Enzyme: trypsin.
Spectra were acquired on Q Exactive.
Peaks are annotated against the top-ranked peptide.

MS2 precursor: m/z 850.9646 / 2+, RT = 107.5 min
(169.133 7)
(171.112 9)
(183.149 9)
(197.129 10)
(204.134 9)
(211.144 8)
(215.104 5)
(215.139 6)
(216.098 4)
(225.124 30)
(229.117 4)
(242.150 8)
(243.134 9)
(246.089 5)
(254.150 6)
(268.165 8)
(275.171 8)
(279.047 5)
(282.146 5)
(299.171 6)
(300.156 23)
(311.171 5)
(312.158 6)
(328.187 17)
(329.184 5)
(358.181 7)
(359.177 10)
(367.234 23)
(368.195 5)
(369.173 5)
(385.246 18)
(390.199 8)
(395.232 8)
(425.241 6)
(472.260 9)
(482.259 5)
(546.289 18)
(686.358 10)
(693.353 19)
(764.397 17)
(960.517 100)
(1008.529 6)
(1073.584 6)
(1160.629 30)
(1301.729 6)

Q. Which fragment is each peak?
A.
169.133: internal PV-28
171.112: internal LG
183.149: internal LP-28
197.129: internal PV
211.144: internal LP
215.104: internal VD
215.139: a2
216.098: internal QS
225.124: b2-18
242.150: internal LQ
243.134: b2
268.165: internal PVA
275.171: y3
282.146: b3-18
299.171: internal GLQ
300.156: b3
311.171: internal LQS-18
329.184: internal LQS
390.199: y4
395.232: b4-18
546.289: y6
693.353: y7
764.397: y8
960.517: y10
1160.629: y12

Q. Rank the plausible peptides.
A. ELGLQSLPVAFGVDGAK, probability 0.99

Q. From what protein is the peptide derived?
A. Chlorophyll synthase (THAPSDRAFT_4748, B8C067, Thalassiosira pseudonana), residues 301 to 317.